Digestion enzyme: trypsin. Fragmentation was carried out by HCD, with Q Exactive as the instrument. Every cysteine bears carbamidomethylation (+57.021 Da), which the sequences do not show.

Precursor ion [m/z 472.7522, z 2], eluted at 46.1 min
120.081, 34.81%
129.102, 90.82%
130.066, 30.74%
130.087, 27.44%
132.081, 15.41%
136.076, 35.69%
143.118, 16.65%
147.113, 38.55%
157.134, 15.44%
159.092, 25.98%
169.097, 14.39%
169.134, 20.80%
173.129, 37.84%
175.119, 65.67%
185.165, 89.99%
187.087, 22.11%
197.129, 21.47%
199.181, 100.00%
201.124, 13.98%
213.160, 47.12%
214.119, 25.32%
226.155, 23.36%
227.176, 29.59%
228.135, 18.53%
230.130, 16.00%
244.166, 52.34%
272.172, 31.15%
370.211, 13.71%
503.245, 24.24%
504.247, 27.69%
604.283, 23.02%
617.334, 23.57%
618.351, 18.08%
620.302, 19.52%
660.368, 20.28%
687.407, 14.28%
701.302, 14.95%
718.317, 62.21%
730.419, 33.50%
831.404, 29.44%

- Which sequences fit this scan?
  ILNWQDR
Confidence: 0.95

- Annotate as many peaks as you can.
  199.181: a2 | 175.119: y1 | 718.317: y5 | 227.176: b2 | 831.404: y6 | 159.092: immonium W | 604.283: y4 | 701.302: y5-17

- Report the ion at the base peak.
  What appears at m/z 199.181 is a2, namely the first 2 residues (IL), charge 1+, minus CO.

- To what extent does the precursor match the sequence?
  Referenced to the computed m/z of 472.7511, the error is +2.4 ppm.

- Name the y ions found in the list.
  y1, y4, y5 and y6.

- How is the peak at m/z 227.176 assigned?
  The ion b2 accounts for m/z 227.176: the first 2 residues (IL), charge 1+.